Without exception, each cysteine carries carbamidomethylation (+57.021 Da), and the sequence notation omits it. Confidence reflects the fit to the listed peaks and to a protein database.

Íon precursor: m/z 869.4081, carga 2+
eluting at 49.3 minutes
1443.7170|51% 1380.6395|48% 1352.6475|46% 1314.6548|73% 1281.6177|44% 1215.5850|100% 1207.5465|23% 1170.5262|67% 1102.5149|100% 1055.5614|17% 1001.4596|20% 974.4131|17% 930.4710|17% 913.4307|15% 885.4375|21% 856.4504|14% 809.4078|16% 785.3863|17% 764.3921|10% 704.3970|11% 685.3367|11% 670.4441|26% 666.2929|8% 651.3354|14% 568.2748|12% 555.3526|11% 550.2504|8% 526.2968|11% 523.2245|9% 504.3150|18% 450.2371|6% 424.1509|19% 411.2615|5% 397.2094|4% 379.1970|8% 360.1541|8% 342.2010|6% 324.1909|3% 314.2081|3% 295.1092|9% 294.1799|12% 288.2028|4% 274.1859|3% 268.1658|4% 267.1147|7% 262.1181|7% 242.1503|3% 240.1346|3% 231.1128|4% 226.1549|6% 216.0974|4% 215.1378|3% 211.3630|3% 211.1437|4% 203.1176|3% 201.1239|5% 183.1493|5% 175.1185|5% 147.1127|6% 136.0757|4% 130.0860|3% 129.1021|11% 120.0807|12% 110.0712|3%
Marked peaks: -
Candidate sequences: no confident match

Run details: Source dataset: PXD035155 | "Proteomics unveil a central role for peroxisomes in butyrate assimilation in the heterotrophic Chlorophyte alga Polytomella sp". The sample analysed here came from Polytomella sp. SAG 198.80. Recorded for this sample: strain: SAG 198.80; material: cells; medium: HBP medium with butyrate (1 gC/L); time: exponential growth phase. Digestion protease: trypsin. Mass spectrometer: Q Exactive HF.